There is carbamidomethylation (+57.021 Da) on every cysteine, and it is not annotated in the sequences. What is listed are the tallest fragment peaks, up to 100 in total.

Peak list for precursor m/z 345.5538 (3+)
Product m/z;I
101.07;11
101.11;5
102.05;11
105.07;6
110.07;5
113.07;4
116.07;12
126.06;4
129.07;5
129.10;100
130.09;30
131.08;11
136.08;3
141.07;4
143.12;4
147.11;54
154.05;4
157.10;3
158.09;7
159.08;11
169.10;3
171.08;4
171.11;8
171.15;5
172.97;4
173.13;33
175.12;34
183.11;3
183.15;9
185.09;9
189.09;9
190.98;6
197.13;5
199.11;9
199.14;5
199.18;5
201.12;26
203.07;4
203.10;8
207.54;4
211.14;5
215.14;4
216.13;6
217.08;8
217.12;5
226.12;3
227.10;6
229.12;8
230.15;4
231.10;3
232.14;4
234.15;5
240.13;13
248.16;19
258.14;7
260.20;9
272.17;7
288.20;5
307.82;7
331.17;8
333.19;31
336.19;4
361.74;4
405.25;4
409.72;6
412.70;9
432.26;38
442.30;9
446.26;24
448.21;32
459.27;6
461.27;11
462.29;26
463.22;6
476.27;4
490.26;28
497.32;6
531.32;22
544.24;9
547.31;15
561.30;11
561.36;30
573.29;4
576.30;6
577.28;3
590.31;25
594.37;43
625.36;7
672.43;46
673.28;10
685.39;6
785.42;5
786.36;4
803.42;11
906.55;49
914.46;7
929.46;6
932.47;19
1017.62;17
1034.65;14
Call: KPSKPPKPR - good
Modified residues: none
Calculated monoisotopic mass: 1033.6396 Da
Precursor mass error: -0.1 ppm
Matched intensity: 14%
Neutral mass: 1033.640 Da
Explained peaks: {"a1": 101.11, "b3++": 157.10, "y1-NH3": 158.09, "y1": 175.12, "y2": 272.17, "y6++": 361.74, "y7++": 405.25, "y4": 497.32, "y5": 594.37, "y8": 906.55, "precursor": 1034.65}

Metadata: Source species: Nicotiana benthamiana. Sample details: material: leaf nuclear fractions and isolated Cajal bodies; extract: fluorescence-activated sorted nuclei and particles, crosslink reversed; method: label-free, Orbitrap Exploris 480, top20 HCD; pooled peak list. Proteins were digested with trypsin. Note that fragments of known charge are reported as if singly charged.